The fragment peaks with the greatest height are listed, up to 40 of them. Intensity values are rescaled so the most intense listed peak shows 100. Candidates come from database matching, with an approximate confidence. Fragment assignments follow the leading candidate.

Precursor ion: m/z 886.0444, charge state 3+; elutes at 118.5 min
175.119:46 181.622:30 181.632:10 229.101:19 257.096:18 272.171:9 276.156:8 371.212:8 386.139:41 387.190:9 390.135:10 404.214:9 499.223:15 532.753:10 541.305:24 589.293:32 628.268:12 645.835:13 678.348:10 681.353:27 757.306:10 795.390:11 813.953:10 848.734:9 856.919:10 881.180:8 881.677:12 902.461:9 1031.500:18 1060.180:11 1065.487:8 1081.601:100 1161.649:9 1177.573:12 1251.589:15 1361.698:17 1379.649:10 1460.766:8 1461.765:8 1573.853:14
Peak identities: 386.139 b3, 229.101 a2, 1031.500 y8, 257.096 b2, 1251.589 y10, 499.223 b4, 628.268 b5, 390.135 internal EEM, 757.306 b6, 1379.649 y11, 404.214 y3, 387.190 y3-NH3, 902.461 y7, 276.156 y2
Suggested sequence: C[Pyro-carbamidomethyl]LELEEMMEEQGYEEQQIQEK [75%] or other [25%]
Neutral mass: 2655.111 Da

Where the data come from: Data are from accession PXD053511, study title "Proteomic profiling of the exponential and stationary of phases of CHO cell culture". Material from Cricetulus griseus was analysed. A non-antibody-producing CHO-K1GS cell line was grown in shake flasks to compare the proteome of exponential and stationary growth phases. Cells were harvested at 96 h (exponential, n = 4 flasks) and at 168 h (stationary, n = 4 flasks) after seeding. The sample: strain: CHO-K1GS (non-antibody producing); material: cell pellet; medium: CD FortiCHO with 4 mM L-glutamine; treatment: cycloheximide before harvest; dose: 100 µg/ml for 5 min; time: 96 h (exponential phase). Digestion: trypsin. Spectra were acquired by HCD fragmentation; the instrument was Orbitrap Eclipse.